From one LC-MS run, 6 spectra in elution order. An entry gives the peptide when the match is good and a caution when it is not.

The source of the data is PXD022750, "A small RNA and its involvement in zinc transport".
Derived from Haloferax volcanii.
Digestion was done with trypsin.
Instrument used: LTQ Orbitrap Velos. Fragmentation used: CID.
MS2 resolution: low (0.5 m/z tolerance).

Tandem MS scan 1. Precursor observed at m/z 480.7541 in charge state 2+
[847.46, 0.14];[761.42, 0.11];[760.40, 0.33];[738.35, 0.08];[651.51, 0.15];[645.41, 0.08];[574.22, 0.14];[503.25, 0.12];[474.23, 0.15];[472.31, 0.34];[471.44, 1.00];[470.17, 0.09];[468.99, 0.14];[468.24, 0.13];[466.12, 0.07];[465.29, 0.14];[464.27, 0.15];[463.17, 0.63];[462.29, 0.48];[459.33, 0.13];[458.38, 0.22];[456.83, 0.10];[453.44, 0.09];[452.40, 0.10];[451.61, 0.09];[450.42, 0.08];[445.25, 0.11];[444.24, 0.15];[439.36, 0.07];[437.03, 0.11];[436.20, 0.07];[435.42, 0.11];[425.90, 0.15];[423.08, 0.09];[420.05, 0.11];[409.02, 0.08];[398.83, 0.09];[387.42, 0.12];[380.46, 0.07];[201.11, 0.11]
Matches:
1. ISDAAGDIAK [99%]
Molecular formula: C40H69N11O16
Explained intensity: 33%
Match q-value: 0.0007
Marked peaks: 201.11 [b2] | 458.38 [b5] | 471.44 [p-H2O 2+] | 503.25 [y5] | 574.22 [y6] | 645.41 [y7] | 760.40 [y8] | 761.42 [y8 M+1] | 847.46 [y9]

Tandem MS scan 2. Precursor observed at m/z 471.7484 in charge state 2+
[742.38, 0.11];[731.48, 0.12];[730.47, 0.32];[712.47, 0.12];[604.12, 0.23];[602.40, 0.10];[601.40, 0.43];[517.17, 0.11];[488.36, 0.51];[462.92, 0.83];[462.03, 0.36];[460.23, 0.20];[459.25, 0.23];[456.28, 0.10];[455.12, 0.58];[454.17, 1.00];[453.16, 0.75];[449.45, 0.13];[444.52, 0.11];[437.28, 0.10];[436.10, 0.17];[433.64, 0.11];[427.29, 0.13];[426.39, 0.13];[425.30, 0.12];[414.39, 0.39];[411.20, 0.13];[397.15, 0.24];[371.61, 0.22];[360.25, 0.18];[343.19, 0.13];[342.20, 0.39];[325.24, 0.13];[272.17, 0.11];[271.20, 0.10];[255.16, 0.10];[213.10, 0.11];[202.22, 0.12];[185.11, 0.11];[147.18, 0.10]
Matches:
1. LVEAEPER [75%]
Marked peaks: 185.11 [a2] | 213.10 [b2] | 342.20 [b3] | 462.92 [p-H2O 2+] | 601.40 [y5] | 602.40 [y5 M+1] | 712.47 [y6-H2O] | 730.47 [y6] | 731.48 [y6 M+1]

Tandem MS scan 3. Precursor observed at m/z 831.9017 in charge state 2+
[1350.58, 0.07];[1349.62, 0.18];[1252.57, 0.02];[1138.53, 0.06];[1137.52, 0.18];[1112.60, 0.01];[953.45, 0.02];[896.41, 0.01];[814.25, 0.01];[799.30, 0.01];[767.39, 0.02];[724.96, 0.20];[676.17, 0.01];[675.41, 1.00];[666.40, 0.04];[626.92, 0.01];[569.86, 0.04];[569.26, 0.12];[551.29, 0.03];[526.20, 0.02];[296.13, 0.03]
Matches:
1. LTVPDPSGETDGAFTR [99%]
Molecular formula: C71H111N19O27
Explained intensity: 94%
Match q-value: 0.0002
Marked peaks: 296.13 [b3-H2O] | 526.20 [b5] | 551.29 [y5] | 569.26 [y11 2+] | 666.40 [y6] | 675.41 [y13 2+] | 724.96 [y14 2+] | 953.45 [y9] | 1112.60 [b11] | 1137.52 [y11] | 1138.53 [y11 M+1] | 1252.57 [y12] | 1349.62 [y13] | 1350.58 [y13 M+1]

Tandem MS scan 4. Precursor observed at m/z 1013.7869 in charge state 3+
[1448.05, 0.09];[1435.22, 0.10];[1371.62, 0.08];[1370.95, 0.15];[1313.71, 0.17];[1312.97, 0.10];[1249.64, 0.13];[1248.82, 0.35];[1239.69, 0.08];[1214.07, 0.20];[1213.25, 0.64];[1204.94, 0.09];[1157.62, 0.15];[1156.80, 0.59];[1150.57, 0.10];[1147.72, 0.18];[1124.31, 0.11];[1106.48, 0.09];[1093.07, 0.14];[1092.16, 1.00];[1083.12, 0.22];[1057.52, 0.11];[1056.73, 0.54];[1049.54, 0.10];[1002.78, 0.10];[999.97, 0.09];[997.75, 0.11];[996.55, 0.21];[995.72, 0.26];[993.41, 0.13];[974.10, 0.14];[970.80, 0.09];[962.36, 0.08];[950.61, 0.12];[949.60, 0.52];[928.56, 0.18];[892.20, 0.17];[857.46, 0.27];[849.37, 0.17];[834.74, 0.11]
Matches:
1. GLEDEALEATLDDREM(ox)EGSIDDEETIK [99%]
Molecular formula: C123H199N31O56S
Explained intensity: 62%
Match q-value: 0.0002
Source protein: DNA repair and recombination protein RadA (radA, Q48328)
Marked peaks: 834.74 [y14 2+] | 849.37 [y7] | 857.46 [b8] | 892.20 [y15 2+] | 928.56 [b9] | 949.60 [y16 2+] | 962.36 [y8] | 1049.54 [y9] | 1056.73 [y18 2+] | 1092.16 [y19 2+] | 1106.48 [y10] | 1156.80 [y20 2+] | 1213.25 [y21 2+] | 1239.69 [b12-H2O or y22-H2O 2+] | 1248.82 [y22 2+] | 1370.95 [y24 2+] | 1435.22 [y25 2+]

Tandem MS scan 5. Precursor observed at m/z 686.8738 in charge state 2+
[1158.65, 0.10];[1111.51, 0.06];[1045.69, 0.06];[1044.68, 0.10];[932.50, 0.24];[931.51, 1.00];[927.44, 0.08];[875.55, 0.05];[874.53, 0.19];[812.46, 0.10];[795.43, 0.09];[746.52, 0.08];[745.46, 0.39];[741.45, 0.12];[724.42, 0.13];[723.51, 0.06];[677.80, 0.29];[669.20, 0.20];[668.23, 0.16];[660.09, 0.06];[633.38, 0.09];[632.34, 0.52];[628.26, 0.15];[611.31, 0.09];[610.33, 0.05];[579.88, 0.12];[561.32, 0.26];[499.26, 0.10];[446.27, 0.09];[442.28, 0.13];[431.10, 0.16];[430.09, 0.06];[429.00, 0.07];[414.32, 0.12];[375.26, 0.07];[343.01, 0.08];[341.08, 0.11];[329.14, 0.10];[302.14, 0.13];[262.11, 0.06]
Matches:
1. LTNLGEIADALSR [99%]
Molecular formula: C58H101N17O21
Explained intensity: 83%
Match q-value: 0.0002
Marked peaks: 262.11 [y2] | 329.14 [b3] | 375.26 [y3] | 414.32 [a4] | 442.28 [b4] | 446.27 [y4] | 499.26 [b5] | 561.32 [y5] | 579.88 [y11 2+] | 610.33 [b6-H2O] | 611.31 [b6-NH3] | 628.26 [b6] | 632.34 [y6] | 633.38 [y6 M+1] | 677.80 [p-H2O 2+] | 723.51 [b7-H2O] | 724.42 [b7-NH3] | 741.45 [b7] | 745.46 [y7] | 746.52 [y7 M+1] | 795.43 [b8-NH3] | 812.46 [b8] | 874.53 [y8] | 875.55 [y8 M+1] | 927.44 [b9] | 931.51 [y9] | 932.50 [y9 M+1] | 1044.68 [y10] | 1045.69 [y10 M+1] | 1111.51 [b11] | 1158.65 [y11]

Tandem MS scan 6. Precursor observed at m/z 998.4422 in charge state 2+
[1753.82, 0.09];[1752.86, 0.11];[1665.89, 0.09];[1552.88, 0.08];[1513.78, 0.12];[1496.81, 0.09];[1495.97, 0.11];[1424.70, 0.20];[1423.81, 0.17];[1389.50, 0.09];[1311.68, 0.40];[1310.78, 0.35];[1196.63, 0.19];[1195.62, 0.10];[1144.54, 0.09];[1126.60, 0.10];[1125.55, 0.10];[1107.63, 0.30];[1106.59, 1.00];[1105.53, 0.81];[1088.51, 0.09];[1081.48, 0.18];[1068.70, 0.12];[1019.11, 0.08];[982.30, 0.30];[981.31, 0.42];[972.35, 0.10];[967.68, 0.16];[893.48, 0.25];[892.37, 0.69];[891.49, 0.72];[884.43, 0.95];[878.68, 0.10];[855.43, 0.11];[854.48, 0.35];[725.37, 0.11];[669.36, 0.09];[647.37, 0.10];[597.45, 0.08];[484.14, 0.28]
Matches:
1. DPDGHEIEVIPADFESPE [60%]
Marked peaks: 891.49 [y8] | 1105.53 [b10]